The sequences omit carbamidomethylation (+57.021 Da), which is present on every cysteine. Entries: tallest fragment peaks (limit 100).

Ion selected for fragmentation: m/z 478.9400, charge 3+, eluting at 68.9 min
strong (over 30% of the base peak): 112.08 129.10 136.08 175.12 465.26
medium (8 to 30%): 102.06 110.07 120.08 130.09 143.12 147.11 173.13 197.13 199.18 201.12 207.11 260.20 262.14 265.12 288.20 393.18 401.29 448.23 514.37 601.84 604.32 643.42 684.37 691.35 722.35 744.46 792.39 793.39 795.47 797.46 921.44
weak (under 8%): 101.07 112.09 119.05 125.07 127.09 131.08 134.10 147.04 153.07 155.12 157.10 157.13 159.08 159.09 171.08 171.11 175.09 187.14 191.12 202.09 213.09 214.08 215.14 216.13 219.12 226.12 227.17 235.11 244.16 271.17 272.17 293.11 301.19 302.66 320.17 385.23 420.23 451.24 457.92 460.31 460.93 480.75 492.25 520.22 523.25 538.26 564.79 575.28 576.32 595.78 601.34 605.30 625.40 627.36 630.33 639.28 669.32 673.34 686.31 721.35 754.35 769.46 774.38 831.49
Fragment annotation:
ion	m/z
y1	175.12
y2	288.20
y3	401.29
y4	514.37
y5	643.42
y6	744.46
y7	831.49
b2	320.17
b3	448.23
b4	604.32
b4 2+	302.66
b5	691.35
b6	792.39
b7	921.44
y2-NH3	271.17
y5-H2O	625.40
b5-H2O	673.34
b6-H2O	774.38
a3	420.23
a4	576.32
immonium Q	101.07
immonium E	102.06
immonium R-NH3	112.09
immonium Y	136.08
Best hit: RYQK(fo)STELLIR [0.90]
Modified residues: formylation on K4; Intensity explained: 34%; Precursor neutral mass: 1433.798 Da; Residues the ladder does not order: R1-Y2

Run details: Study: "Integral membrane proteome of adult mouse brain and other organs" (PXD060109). Species of origin: Mus musculus. Sample details: genotype: wild type; material: lung; extract: integral membrane fraction (carbonate-extracted); time: adult. Peptides were generated by digestion with trypsin.